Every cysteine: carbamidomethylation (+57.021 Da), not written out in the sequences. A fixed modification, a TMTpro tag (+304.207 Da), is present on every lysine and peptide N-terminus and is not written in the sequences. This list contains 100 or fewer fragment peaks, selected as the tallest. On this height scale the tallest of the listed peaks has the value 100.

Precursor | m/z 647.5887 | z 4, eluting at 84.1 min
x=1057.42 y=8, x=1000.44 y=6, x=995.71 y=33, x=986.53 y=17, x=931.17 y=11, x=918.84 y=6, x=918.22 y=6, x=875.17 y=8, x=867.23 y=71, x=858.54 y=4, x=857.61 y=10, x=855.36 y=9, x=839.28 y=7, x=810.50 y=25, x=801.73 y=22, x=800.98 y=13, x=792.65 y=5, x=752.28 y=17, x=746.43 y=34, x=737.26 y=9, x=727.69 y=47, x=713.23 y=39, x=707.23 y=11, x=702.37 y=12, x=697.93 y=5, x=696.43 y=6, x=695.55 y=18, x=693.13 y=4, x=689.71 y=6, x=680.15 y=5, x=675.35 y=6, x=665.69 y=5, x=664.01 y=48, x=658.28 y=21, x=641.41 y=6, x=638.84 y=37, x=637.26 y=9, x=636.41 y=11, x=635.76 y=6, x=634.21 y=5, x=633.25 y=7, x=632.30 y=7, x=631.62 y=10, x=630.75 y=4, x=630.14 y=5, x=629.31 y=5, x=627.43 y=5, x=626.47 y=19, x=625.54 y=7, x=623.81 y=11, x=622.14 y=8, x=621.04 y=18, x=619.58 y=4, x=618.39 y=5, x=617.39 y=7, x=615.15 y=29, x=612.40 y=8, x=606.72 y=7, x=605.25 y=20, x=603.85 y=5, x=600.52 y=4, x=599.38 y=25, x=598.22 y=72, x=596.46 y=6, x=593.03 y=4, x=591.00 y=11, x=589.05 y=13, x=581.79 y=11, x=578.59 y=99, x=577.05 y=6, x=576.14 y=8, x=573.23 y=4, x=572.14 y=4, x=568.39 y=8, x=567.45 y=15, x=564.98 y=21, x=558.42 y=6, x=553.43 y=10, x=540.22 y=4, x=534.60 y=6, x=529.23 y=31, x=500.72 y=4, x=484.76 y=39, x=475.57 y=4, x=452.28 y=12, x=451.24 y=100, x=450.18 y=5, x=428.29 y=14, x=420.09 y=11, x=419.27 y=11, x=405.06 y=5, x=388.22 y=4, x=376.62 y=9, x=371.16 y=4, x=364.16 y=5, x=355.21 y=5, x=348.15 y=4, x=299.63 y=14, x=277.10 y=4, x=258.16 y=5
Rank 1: SNVFSM(ox)FEQTQIQEFK (prob. 0.99)
Modified residues: oxidation on M6
Molecular formula: C104[13C]14H181N23[15N]4O35S
Theoretical neutral mass: 2586.3285 Da
Mass error: -1.1 ppm
Intensity explained: 41%
Cleavages seen: 11 of 15
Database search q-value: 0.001
Protein: Myosin regulatory light chain 2, ventricular/cardiac muscle isoform (MYL2, P10916)
Taxon: Homo sapiens
Order not fixed by the main ion series: S1-V3, M6-F7, Q9-T10
Assignments:
451.24	y1
598.22	y2
299.63	y2 2+
855.36	y4
428.29	y4 2+
484.76	y5 2+
727.69	y9 2+
605.25	b3
752.28	b4
839.28	b5
631.62	b8 2+
746.43	b10 2+
810.50	b11 2+
867.23	b12 2+
931.17	b13 2+
995.71	b14 2+
737.26	b10-H2O 2+
986.53	b6 or b14-H2O 2+
452.28	y1 13C
599.38	y2 13C

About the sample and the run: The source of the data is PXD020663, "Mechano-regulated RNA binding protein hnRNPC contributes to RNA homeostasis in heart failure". Material from Homo sapiens was analysed. Proteins were subjected to digestion with trypsin. Which instrument and fragmentation? Orbitrap Fusion Lumos and CID. Fragment tolerance: 0.5 m/z.